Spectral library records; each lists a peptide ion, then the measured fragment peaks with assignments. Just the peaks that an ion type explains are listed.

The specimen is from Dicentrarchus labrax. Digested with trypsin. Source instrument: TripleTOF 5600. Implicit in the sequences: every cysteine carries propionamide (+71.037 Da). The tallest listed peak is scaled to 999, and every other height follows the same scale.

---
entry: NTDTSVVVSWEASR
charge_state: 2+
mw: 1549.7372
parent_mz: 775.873
peak_mz: [199.07, 216.10, 313.12, 414.17, 432.18, 462.22, 600.26, 618.27, 648.30, 717.33, 735.35, 816.41, 834.41, 915.47, 933.47, 1032.54, 1119.56, 1220.60, 1335.65]
h: [104, 173, 69, 104, 208, 139, 319, 139, 208, 173, 936, 139, 796, 81, 999, 260, 487, 325, 381]
annotation: ["b2-NH3", "b2", "b3-H2O", "b4-H2O", "b4", "y4", "b6-H2O", "b6", "y5", "b7", "y6", "b8", "y7", "y8-H2O", "y8", "y9", "y10", "y11", "y12"]
Certainty: 99%

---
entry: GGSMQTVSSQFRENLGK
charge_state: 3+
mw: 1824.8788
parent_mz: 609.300
peak_mz: [202.08, 204.14, 315.12, 333.12, 539.78, 562.22, 583.30, 603.30, 632.85, 683.36, 738.39, 738.88, 747.39, 812.91, 831.38, 863.48, 1078.58, 1165.60]
h: [266, 72, 144, 72, 121, 96, 504, 480, 384, 920, 217, 336, 999, 169, 72, 169, 145, 433]
annotation: ["b3", "y2", "b4-H2O", "b4", "y9(2+)", "b6", "y10(2+)", "prec-H2O(3+)", "y11(2+)", "y12(2+)", "y13-H2O(2+)", "y13-NH3(2+)", "y13(2+)", "y14(2+)", "b16-H2O(2+)", "y7", "y9", "y10"]
Certainty: 99%

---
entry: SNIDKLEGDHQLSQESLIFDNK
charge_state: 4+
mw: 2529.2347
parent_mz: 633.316
peak_mz: [120.08, 202.08, 261.16, 376.18, 523.25, 619.29, 628.80, 636.33, 675.84, 749.42, 774.38, 783.38, 836.46, 847.91, 882.40, 891.42, 938.96, 947.96, 965.50, 1419.68, 1437.69]
h: [101, 126, 151, 190, 999, 113, 63, 824, 126, 264, 76, 130, 290, 327, 241, 277, 88, 151, 114, 88, 63]
annotation: ["imm F", "b2", "y2", "y3", "y4", "b11(2+)", "prec-H2O(4+)", "y5", "b12(2+)", "y6", "b14-H2O(2+)", "b14(2+)", "y7", "b15(2+)", "b16-H2O(2+)", "b16(2+)", "b17-H2O(2+)", "b17(2+)", "y8", "b13-H2O", "b13"]
Certainty: 99%